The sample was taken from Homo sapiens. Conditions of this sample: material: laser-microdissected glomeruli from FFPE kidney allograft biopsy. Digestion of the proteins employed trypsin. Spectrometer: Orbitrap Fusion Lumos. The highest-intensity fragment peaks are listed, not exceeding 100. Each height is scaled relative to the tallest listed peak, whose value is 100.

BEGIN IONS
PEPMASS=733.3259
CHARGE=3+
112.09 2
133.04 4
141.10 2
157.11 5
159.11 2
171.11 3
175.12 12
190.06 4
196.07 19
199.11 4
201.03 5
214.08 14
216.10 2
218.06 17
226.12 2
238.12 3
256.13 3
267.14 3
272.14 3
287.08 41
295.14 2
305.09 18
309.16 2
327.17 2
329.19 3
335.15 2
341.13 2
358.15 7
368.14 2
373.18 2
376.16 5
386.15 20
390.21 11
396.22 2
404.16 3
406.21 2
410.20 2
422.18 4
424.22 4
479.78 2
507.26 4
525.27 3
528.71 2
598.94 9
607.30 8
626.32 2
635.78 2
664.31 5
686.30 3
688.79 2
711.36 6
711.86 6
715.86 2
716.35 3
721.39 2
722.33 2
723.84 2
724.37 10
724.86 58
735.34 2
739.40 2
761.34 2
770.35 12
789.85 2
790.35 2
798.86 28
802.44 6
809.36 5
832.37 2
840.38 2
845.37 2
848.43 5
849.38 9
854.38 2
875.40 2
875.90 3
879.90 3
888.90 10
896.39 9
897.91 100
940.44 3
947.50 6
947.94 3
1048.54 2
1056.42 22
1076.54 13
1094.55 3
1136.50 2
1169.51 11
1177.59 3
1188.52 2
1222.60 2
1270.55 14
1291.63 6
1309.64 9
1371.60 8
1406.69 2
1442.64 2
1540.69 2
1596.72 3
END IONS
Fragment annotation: {"175.12": "y1+", "335.15": "y2+", "422.18": "y3+", "607.30": "y4+", "722.33": "y5+", "809.36": "y6+", "896.39": "y7+", "1056.42": "y8+", "528.71": "y8++", "1169.51": "y9+", "1270.55": "y10+", "635.78": "y10++", "1371.60": "y11+", "686.30": "y11++", "1442.64": "y12+", "770.35": "y13++", "1596.72": "y14+", "798.86": "y14++", "849.38": "y15++", "897.91": "y16++", "218.06": "b2+", "305.09": "b3+", "404.16": "b4+", "888.90": "b17++", "157.11": "y1-H2O+", "761.34": "y13-H2O++", "789.85": "y14-H2O++", "840.38": "y15-H2O++", "287.08": "b3-H2O+", "386.15": "b4-H2O+", "879.90": "b17-H2O++", "190.06": "a2+", "376.16": "a4+", "171.11": "int PT-CO", "199.11": "int PT", "226.12": "int GPA", "238.12": "int PTG-H2O", "256.13": "int PTG", "327.17": "int TGPA", "424.22": "int PTGPA", "525.27": "int PTGPAT", "112.09": "imm R-NH3", "133.04": "imm C(cam)", "790.35": "y14-H2O++ isotope"}
Assignment: GC(cam)SVPTGPATTIC(cam)SSDK(cam)SC(cam)R
Chance of being right: 0.90
Modifications: carbamidomethylation on C2, carbamidomethylation on C13, carbamidomethylation on K17 and carbamidomethylation on C19
Molecular formula: C85H144N28O34S3
Monoisotopic mass: 2196.9562 Da
Mass error: -0.1 ppm
Share of listed intensity explained: 60%
Bond coverage: 18 of 19
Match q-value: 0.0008
From protein: Keratin-associated protein 3-3 (KRTAP3-3, Q9BYR6)
Protein positions: 8-27
Protein's organism: Homo sapiens
Stretches of unproven order: G1-C2